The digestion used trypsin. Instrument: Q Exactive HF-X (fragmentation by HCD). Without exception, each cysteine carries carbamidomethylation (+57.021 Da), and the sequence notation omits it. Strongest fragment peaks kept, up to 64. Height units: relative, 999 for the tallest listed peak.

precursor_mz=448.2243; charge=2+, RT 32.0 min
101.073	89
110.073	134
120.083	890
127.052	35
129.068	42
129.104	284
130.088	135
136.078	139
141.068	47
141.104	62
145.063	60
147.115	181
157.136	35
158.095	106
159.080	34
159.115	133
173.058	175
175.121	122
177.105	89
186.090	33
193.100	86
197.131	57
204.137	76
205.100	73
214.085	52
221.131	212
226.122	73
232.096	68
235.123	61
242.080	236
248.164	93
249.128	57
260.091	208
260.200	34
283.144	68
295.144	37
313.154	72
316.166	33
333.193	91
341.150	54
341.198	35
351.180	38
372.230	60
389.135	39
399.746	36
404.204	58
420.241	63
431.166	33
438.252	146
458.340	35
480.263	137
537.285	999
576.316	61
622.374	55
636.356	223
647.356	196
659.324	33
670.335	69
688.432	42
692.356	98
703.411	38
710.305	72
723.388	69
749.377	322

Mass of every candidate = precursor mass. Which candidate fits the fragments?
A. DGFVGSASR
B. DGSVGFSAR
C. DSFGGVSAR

B
Matched fragment ions of the b and y series: 5 for A, 8 for B and 2 for C.

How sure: confident
Assigned peaks: 175.121 -> y1 | 333.193 -> y3 | 480.263 -> y4 | 537.285 -> y5 | 636.356 -> y6 | 723.388 -> y7 | 173.058 -> b2 | 260.091 -> b3 | 158.095 -> y1-NH3 | 316.166 -> y3-NH3 | 242.080 -> b3-H2O | 341.150 -> b4-H2O | 145.063 -> a2 | 232.096 -> a3 | 141.068 -> internal SA-H2O | 159.080 -> internal SA | 177.105 -> internal GF-CO | 205.100 -> internal GF | 120.083 -> imm F